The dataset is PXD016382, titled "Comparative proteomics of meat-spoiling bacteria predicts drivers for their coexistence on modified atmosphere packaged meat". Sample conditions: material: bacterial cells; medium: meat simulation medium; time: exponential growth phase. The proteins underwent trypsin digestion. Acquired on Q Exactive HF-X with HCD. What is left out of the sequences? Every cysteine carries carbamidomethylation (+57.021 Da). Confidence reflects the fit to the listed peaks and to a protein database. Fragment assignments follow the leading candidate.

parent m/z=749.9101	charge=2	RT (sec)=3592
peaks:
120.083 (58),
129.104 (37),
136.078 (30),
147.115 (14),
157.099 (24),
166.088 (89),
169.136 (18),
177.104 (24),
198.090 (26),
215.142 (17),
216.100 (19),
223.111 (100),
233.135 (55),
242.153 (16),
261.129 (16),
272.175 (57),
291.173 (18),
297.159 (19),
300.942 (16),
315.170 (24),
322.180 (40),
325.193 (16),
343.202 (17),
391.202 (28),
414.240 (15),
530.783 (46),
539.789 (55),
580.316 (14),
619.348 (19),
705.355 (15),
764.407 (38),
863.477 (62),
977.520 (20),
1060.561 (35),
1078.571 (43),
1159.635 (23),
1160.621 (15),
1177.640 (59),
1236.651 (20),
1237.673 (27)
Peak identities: 166.09: y1, 223.11: y2, 322.18: y3, 391.20: b3, 764.41: b6, 863.48: b7, 977.52: b8, 1078.57: b9, 539.79: b9^2+, 1177.64: b10, 1060.56: b9-H2O, 530.78: b9-H2O^2+, 1159.64: b10-H2O, 1160.62: b10-NH3, 580.32: b10-H2O^2+, 129.10: int(VG-CO), 157.10: int(VG), 198.09: int(NT-H2O), 216.10: int(NT), 261.13: int(PY), 297.16: int(VNT-H2O), 315.17: int(VNT), 414.24: int(VNTV), 120.08: Imm-F, 136.08: Imm-Y
Top hit: KFDPYLVNTVVGF (99%)
PTMs: none
Chemical formula: C73H107N15O19
Cleavages seen: 8 of 12
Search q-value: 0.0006
Protein: Ethanolamine ammonia-lyase large subunit (eutB, A0AAW9JR96)
Residues: 317-329
Species: Carnobacterium maltaromaticum
Specificity: one end was not made by the enzyme